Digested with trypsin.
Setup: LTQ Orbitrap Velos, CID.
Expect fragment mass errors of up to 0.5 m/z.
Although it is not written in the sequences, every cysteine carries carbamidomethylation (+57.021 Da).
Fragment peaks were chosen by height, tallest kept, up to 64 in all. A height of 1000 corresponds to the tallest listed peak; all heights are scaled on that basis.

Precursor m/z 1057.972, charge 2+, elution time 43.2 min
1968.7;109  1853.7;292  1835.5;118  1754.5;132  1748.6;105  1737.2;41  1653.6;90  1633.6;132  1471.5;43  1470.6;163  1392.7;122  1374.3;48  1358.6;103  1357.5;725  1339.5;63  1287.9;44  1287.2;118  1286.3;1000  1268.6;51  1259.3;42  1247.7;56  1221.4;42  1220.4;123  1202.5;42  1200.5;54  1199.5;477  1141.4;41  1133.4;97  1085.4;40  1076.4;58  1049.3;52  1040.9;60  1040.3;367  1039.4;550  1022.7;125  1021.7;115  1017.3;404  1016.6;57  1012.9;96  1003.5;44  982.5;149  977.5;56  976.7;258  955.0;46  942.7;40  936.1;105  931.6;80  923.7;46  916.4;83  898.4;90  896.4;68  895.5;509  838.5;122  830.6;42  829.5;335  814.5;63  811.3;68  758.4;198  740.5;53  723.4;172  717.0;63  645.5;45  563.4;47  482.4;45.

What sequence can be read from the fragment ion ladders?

The precursor ion (m/z 1057.972, charge 2+) has a neutral mass of 2113.929 Da.

y ions in order from the C-terminus, measured from water plus a proton (19.018):
y 563.4: +544.4 = residues left unassigned
y 723.4: +160.0 = C(+57.02)
y 838.5: +115.1 = D
y 895.5: +57.0 = G
y 982.5: +87.0 = S
y 1039.4: +56.9 = G
y 1199.5: +160.1 = C(+57.02)
y 1286.3: +86.8 = S
y 1357.5: +71.2 = A
y 1470.6: +113.1 = L/I
y 1633.6: +163.0 = Y
y 1748.6: +115.0 = D
Remaining mass between the last y ion and MH+: 366.3 = residues left unassigned

Take a proton (1.007) as the start and read the b series from the N-terminus:
b 482.4: +481.4 = residues left unassigned
b 645.5: +163.1 = Y
b 758.4: +112.9 = L/I
b 829.5: +71.1 = A
b 916.4: +86.9 = S
b 1076.4: +160.0 = C(+57.02)
b 1133.4: +57.0 = G
b 1220.4: +87.0 = S
b 1392.7: +172.3 = perhaps A + T, or D + G (order unknown)
b 1653.6: +260.9 = perhaps C(+57.02) + T, or F + N, or M(+15.99) + N (order unknown)
b 1754.5: +100.9 = T
b 1853.7: +99.2 = V
b 1968.7: +115.0 = D
From the final b ion to the whole peptide (MH+ minus water): 128.2 = K/Q

Joining the ladders at b 1653.6 and y 563.4: 101.1 = T

The steps fix {366.3}DYLASCGSGDCTTVD(K/Q), where a mass stands for residues that they leave open. Read L as L or I.

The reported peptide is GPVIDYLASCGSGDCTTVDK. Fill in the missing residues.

366.3 Da is GPVI, whose residues add up to 366.227.
Total: 2113.930 Da calculated, 2113.929 Da from the precursor.

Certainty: 99%
Assigned peaks:
b5 482.4
y5 563.4
b6 645.5
y6 723.4
b7-H2O 740.5
b7 758.4
b8-H2O 811.3
b8 829.5
b8 M+1 830.6
y7 838.5
y8 895.5
y8 M+1 896.4
b9-H2O 898.4
b9 916.4
y17^2 931.6
y9 982.5
y10 1039.4
y10 M+1 1040.3
b10 1076.4
b11 1133.4
y11 1199.5
y11 M+1 1200.5
b12-H2O 1202.5
b12 1220.4
b12 M+1 1221.4
y12-H2O 1268.6
y12 1286.3
y12 M+1 1287.2
y13-H2O 1339.5
y13 1357.5
y13 M+1 1358.6
b14 1392.7
y14 1470.6
y14 M+1 1471.5
y15 1633.6
b16 1653.6
y16 1748.6
b17 1754.5
b18 1853.7
b19 1968.7